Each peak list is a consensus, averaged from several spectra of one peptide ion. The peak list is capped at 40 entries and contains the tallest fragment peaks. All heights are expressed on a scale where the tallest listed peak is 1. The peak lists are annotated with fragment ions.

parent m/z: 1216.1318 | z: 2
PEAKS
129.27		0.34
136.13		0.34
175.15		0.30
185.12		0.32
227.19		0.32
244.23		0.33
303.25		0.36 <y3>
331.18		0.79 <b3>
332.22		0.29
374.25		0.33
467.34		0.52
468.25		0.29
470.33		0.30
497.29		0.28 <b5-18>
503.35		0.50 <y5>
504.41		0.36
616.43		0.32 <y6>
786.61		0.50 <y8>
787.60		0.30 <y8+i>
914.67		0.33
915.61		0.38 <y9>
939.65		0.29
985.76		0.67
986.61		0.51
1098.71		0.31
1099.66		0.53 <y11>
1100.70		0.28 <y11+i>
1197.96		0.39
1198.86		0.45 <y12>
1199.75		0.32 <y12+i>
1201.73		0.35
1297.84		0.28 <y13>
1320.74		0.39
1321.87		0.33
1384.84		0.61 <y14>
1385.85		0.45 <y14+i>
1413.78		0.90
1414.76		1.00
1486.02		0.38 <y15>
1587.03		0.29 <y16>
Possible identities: {"TNDLAGDGTTTSVVLAQ[Deamidated]GLIAEGVK": "very high, 99%"}
Mods: deamidation on Q17 | Theoretical neutral mass: 2430.2490 Da | Intensity explained: 43% | Order taken from the database: T1-D3, L4-T9, L15-A16, G18-L19, A21-E22, G23-K25

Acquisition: Organism: Zea mays. How were the ions fragmented? By HCD. Fragment m/z values are accurate only to about 0.5.